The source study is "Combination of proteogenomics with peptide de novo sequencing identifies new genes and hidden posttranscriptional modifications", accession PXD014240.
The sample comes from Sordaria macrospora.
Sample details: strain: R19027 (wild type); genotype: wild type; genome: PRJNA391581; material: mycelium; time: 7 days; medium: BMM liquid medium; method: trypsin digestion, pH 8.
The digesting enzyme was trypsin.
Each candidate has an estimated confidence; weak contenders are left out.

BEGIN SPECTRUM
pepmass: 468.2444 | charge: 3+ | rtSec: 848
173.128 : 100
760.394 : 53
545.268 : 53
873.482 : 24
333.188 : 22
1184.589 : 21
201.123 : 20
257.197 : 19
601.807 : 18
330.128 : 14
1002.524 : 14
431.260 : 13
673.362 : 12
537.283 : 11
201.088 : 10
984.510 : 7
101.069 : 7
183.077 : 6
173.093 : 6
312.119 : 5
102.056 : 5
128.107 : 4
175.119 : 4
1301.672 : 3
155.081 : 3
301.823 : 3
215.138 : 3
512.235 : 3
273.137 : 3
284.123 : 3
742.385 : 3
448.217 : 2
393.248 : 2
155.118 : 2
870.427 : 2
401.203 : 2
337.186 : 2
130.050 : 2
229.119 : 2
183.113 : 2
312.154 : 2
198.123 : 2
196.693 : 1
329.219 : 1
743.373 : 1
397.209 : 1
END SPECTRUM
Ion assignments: 175.119 y1 +R, 333.188 y3 +GT, 448.217 y4 +D, 545.268 y5 +P, 273.137 y5 2+, 673.362 y6 +K, 337.186 y6 2+, 760.394 y7 +S, 873.482 y8 +I, 1002.524 y9 +E, 537.283 y10 2+ +A, 601.807 y11 2+ +E, 1301.672 y12 +V, 201.123 b2 +TV, 401.203 b4 +EA, 742.385 y7-H2O, 743.373 y7-NH3, 984.510 y9-H2O, 1184.589 y11-H2O, 183.113 b2-H2O, 312.154 b3-H2O, 512.235 b5-H2O, 173.128 a2, 173.093 internal-EA-CO, 183.077 internal-EA-H2O, 201.088 internal-EA, 229.119 internal-VE, 312.119 internal-EAE-H2O, 329.219 internal-ISK, 330.128 internal-EAE, 102.056 imm(E)
Candidates:
1) TVEAEISKPDGTR	0.99
PTMs: none
Theoretical neutral mass: 1401.7100 Da
Share of listed intensity explained: 86%
Bond coverage: 11 of 12
Taxon: Sordaria macrospora
Precursor neutral mass: 1401.711 Da